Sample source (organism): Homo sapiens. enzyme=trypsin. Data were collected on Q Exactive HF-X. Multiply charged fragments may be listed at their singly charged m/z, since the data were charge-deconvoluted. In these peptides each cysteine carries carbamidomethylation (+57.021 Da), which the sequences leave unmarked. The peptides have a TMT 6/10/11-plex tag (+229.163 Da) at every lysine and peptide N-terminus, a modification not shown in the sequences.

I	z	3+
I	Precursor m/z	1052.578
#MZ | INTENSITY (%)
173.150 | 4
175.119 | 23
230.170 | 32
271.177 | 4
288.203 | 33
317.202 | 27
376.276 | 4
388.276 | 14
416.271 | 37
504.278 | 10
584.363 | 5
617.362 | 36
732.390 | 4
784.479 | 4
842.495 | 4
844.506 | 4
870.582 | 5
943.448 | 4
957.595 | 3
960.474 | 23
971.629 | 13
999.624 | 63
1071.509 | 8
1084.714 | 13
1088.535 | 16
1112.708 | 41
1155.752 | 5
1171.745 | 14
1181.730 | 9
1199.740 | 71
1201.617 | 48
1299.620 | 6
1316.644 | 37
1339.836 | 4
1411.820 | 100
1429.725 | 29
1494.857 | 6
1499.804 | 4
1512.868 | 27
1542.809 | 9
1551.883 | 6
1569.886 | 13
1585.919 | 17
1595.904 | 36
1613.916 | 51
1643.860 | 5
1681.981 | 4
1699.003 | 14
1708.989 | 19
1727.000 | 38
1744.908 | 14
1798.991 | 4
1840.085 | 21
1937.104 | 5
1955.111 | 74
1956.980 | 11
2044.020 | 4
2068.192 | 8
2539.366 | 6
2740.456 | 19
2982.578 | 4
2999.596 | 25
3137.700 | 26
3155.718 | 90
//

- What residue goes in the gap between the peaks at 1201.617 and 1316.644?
  The observed gap, 115.027, agrees with the residue mass of aspartate (D), 115.027.

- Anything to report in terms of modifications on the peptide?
  No modifications to list.

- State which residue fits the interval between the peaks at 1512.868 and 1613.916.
  The separation is 101.048, consistent with threonine (T) at residue mass 101.048.

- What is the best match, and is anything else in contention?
  SVPKEISPDTTLLDLQNNDISELR
Confidence: 99%
Next best: none close

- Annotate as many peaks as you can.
  1411.820,b9
3155.718,parent
1955.111,b14
1199.740,b7
999.624,b5
1613.916,b11
1201.617,y10
1112.708,b6
1727.000,b12
1316.644,y11
416.271,b2
617.362,y5
1595.904,b11-18
288.203,y2
230.170,cleaved tag
1429.725,y12
1512.868,b10
317.202,b1
960.474,y8
175.119,y1
1840.085,b13
2740.456,y22
1708.989,b12-18
1585.919,a11
1088.535,y9
388.276,a2
1699.003,a12
1171.745,a7
1744.908,y15
1084.714,a6
971.629,a5
1956.980,y17
504.278,y4
1542.809,y13
1181.730,b7-18
1071.509,y9-17
2068.192,b15
1494.857,b10-18
1299.620,y11-17
2539.366,b19
870.582,b4
1643.860,y14
584.363,internal PKE
1937.104,b14-18
2044.020,y18
784.479,internal PKEIS
732.390,y6
943.448,y8-17
271.177,y2-17